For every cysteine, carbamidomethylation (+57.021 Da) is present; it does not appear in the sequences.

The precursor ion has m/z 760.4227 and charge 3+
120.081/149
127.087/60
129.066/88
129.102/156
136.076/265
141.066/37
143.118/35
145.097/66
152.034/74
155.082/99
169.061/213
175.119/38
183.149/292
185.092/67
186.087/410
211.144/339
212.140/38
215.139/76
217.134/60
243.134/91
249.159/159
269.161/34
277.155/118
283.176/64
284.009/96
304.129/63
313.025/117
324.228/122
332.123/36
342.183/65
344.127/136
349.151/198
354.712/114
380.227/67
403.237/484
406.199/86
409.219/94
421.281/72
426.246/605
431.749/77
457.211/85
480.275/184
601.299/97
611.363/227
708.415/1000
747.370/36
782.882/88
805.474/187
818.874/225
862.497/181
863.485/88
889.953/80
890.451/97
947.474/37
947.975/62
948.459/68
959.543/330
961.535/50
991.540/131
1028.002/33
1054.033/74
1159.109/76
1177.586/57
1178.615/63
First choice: PLPLLPM(ox)DLKGEPGPPGKPGPR
Posterior probability: 0.90
Mods: oxidation on M7 | Chemical formula: C104H171N27O28S | Theoretical neutral mass: 2278.2508 Da | Backbone bonds with an ion: 9 of 21 | Protein's organism: Homo sapiens | Order taken from the database: P1-L2, P3-L4, L5-E12, G17-K18, P19-P21
Peak assignments:
127.09: int. PG-28
155.08: int. PG
175.12: y1
183.15: a2
211.14: b2
269.16: y5-17(2+)
283.18: int. PGK
324.23: int. LPL
354.71: y7(2+)
380.23: int. PPGK
403.24: y8(2+)
409.22: y4-17
421.28: b4
426.25: y4
431.75: y9(2+)
480.28: y10(2+)
601.30: int. PM(ox)DLK
611.36: y6
708.42: y7
805.47: y8
862.50: y9
959.54: y10

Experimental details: Sample: Homo sapiens. Which fragmentation method? HCD.